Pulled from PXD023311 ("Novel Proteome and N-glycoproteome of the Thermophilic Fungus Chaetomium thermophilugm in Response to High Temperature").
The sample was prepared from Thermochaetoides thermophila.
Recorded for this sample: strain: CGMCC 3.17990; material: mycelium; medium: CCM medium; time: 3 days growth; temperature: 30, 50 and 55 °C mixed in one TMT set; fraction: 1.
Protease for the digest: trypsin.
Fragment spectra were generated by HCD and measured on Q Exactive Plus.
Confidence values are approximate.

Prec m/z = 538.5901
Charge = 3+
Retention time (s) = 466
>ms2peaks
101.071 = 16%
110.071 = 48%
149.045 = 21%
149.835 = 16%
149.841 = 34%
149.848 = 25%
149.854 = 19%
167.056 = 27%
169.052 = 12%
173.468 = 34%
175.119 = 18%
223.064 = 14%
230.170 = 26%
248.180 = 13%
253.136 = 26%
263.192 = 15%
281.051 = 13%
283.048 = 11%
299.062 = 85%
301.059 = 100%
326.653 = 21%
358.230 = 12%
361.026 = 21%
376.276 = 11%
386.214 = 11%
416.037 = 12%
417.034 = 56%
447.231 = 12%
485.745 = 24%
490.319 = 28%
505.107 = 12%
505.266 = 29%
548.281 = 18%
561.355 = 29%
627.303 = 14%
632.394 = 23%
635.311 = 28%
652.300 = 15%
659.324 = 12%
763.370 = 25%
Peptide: [TMT6plex]-QM[Oxidation]M[Oxidation]AQQSTGSGAR, 99%
Calculated monoisotopic mass: 1612.7500 Da
Bond coverage: 8 of 12
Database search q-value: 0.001
Measured neutral mass: 1612.748 Da
Order not shown by the fragments: A4-Q5, G9-A12
Peak assignments: imm. Q (101.071) | y1 (175.119) | cleaved tag (230.170) | b1 (358.230) | y5 (447.231) | b2 (505.266) | y6 (548.281) | y7 (635.311) | b3 (652.300) | y8 (763.370)